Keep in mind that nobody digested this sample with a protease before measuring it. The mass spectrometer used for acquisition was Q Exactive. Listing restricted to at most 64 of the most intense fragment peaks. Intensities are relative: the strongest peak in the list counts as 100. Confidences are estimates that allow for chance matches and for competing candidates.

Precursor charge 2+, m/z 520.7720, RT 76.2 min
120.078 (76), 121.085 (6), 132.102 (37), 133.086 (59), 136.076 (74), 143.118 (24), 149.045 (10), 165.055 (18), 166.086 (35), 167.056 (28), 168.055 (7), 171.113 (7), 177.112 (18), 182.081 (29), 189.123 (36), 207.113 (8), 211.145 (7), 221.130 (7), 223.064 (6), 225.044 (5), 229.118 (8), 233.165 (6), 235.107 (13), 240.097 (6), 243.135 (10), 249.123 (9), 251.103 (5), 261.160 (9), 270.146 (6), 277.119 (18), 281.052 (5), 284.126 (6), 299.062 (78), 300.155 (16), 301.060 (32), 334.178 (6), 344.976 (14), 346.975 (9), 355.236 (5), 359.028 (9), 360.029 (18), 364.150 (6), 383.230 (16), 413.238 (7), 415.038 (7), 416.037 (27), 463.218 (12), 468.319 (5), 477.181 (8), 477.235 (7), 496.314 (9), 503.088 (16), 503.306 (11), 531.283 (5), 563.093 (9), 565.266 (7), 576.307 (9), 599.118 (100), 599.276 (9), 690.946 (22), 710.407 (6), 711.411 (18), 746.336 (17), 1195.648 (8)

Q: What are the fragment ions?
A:
132.10 → y1 +L
189.12 → y2 +G
235.11 → b2 +YA
334.18 → b3 +V
463.22 → b4 +E
576.31 → b5 +L
171.11 → y2-18
300.16 → y3-18
207.11 → a2
136.08 → immonium Y

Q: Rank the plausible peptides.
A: YAVELFEGL
ID confidence: very strong

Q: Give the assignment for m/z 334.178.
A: mz=334.178; ion=b3; description=the first 3 residues (YAV), charge 1+

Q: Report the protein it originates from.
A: Branched-chain-amino-acid aminotransferase, cytosolic (BCAT1, P54687), residues 90 to 98.

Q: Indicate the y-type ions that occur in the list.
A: y1 and y2.

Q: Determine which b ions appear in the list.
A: b2, b3, b4 and b5.